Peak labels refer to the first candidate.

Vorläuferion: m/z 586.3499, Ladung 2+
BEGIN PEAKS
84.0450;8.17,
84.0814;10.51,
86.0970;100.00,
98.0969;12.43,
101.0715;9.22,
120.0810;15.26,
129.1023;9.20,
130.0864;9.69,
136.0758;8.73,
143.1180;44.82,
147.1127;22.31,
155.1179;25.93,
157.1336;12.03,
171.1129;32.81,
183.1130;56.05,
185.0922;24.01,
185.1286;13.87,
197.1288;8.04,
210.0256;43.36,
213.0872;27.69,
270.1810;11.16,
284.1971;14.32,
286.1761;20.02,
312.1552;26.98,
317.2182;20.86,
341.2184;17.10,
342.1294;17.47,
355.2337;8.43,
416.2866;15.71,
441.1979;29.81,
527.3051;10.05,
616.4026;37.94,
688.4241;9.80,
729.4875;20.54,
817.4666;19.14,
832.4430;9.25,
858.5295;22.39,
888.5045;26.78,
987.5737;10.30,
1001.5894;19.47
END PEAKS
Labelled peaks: 147.1127 -> y1; 688.4241 -> y6; 817.4666 -> y7; 888.5045 -> y8; 1001.5894 -> y9; 171.1129 -> b2; 284.1971 -> b3; 355.2337 -> b4; 129.1023 -> y1-18; 130.0864 -> y1-17; 143.1180 -> a2; 84.0450 -> immonium E-18; 84.0814 -> immonium K-17; 86.0970 -> immonium L/I
Putative IDs:
1. AVLAELDLSLK (confidence 0.99)
Mods: none; Explained intensity: 39%; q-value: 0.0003; Protein: Sll1109 protein (sll1109, P74708); Position in protein: 88-98; Organism: Synechocystis sp.; Neutral mass: 1170.685 Da; Order not shown by the fragments: A1-V2, L6-L10

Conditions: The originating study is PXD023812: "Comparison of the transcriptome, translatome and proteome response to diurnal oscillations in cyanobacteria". Organism of origin: Synechocystis sp. PCC 6803 substr. GT-I. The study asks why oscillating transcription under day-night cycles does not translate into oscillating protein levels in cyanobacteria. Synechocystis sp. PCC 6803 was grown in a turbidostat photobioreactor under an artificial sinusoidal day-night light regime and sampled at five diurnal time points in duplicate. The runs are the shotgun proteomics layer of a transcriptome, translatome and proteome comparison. Digestion was done with trypsin. The measurements used Q Exactive HF as the mass spectrometer and HCD for fragmentation.